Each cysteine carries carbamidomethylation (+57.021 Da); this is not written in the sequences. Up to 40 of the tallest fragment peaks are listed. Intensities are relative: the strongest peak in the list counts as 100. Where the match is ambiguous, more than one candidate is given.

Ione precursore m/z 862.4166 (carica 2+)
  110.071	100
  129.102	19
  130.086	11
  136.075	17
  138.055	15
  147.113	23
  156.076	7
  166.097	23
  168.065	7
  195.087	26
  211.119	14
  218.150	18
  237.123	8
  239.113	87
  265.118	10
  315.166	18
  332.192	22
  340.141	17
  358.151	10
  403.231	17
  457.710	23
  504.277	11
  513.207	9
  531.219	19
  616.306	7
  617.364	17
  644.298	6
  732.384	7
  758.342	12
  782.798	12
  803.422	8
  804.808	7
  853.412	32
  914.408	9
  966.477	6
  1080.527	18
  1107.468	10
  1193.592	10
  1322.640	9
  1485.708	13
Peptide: HTYEINYADLTANAK - 0.99
PTMs: none | Error: -1.5 ppm | Explained intensity: 78% | Backbone bonds with an ion: 13 of 14 | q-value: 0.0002
Fragment matches:
- 110.071: imm(H)
- 129.102: y1-H2O
- 130.086: y1-NH3
- 136.075: imm(Y)
- 147.113: y1
- 211.119: a2
- 218.150: y2
- 237.123: int TY-CO
- 239.113: b2
- 265.118: int TY
- 315.166: y3-NH3
- 332.192: y3
- 403.231: y4
- 504.277: y5
- 513.207: b4-H2O
- 531.219: b4
- 616.306: a5
- 617.364: y6
- 644.298: b5
- 732.384: y7
- 758.342: b6
- 803.422: y8
- 853.412: parent-H2O 2+
- 966.477: y9
- 1080.527: y10
- 1107.468: b9
- 1193.592: y11
- 1322.640: y12
- 1485.708: y13

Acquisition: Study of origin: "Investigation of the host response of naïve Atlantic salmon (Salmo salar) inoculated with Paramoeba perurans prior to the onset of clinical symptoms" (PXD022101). Sample source (organism): Salmo salar. Naive Atlantic salmon were challenged with the amoeba Paramoeba perurans, the cause of amoebic gill disease, and gill and serum were sampled from unchallenged controls and at 2, 3, 4, 7, 9, 11 and 14 days post-inoculation (four fish per timepoint). Label-free proteomics compared each timepoint with naive controls to characterise the early host immune response. This deposit holds serum runs only. Serum diluted in Tris/SDS buffer, reduced with DTT, FASP clean-up, iodoacetamide alkylation, trypsin digestion, C18 StageTip desalting; 60 min C18 nanoLC gradient, Q Exactive data-dependent top-12 HCD, label-free. The sample: material: blood serum. Digest: trypsin. These are HCD spectra acquired on Q Exactive.